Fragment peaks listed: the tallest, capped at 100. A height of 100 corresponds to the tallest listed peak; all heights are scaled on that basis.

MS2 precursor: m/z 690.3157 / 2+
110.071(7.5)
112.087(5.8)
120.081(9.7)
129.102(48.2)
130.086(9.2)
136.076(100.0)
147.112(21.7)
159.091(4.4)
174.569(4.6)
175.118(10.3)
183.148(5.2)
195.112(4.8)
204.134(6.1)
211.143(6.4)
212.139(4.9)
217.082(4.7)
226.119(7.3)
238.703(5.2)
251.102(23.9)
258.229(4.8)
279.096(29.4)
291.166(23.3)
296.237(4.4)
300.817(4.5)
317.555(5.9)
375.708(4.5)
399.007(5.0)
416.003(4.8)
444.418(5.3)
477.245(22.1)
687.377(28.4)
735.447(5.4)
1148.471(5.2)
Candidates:
1. YDENGNPLWSGK	99%
Modifications: none
Intensity explained: 74%
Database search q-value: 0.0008
Identified fragments: 129.10 is y1-H2O, 130.09 is y1-NH3, 136.08 is immonium Y, 147.11 is y1, 159.09 is immonium W, 183.15 is internal-PL-CO, 204.13 is y2, 211.14 is internal-PL, 251.10 is a2, 279.10 is b2, 291.17 is y3, 477.25 is y4, 687.38 is y6

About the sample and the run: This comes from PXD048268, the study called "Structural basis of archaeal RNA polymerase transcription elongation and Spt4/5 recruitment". The biological source of the sample is Pyrococcus furiosus. His-tag pulldown on MagneHis beads from lysed cells, acetone precipitation, SDS-PAGE with 23 gel slices, in-gel trypsin digestion, C18 nanoLC, Q Exactive HF DDA Top30; Mascot-merged results per lane. Recorded for this sample: material: His-tag affinity eluate from cell lysate; genotype: His-tagged rpoD (RNA polymerase subunit D); treatment: pulldown bait: His-tagged RNA polymerase; time: 12 hours growth; medium: half-strength SME with yeast extract, peptone, pyruvate; setting: 95 °C, anaerobic. Proteolytic enzyme: trypsin. MS instrument: Q Exactive HF.